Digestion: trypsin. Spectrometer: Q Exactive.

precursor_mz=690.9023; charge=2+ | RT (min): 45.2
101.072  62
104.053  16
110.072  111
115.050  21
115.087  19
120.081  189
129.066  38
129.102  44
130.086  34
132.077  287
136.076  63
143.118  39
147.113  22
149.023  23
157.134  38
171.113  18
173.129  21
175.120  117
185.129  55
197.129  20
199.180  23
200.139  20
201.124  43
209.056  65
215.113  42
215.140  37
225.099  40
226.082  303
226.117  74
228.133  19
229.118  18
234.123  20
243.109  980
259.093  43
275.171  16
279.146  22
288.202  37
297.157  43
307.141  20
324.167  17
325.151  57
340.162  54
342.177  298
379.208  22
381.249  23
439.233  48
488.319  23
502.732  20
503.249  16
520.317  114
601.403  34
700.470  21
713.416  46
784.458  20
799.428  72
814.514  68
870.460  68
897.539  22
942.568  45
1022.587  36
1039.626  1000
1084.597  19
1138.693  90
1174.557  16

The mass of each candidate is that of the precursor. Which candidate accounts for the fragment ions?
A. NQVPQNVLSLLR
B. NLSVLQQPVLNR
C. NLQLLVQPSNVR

NQVPQNVLSLLR, choice A. Count the b and y ions that match: 13 for A, 2 for B and 3 for C.

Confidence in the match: 0.99
Fragment annotation:
m/z 101.072: immonium Q
m/z 173.129: int(LS-CO)
m/z 175.120: y1+
m/z 197.129: int(VP)
m/z 200.139: int(QV-CO)
m/z 201.124: int(LS)
m/z 215.113: a2+
m/z 225.099: b2-H2O+
m/z 226.082: b2-NH3+
m/z 226.117: int(PQ)
m/z 228.133: int(QV)
m/z 243.109: b2+
m/z 288.202: y2+
m/z 324.167: b3-H2O+
m/z 325.151: b3-NH3+
m/z 340.162: int(PQN)
m/z 342.177: b3+
m/z 439.233: b4+
m/z 488.319: y4+
m/z 520.317: y9++
m/z 601.403: y5+
m/z 700.470: y6+
m/z 814.514: y7+
m/z 942.568: y8+
m/z 1039.626: y9+
m/z 1138.693: y10+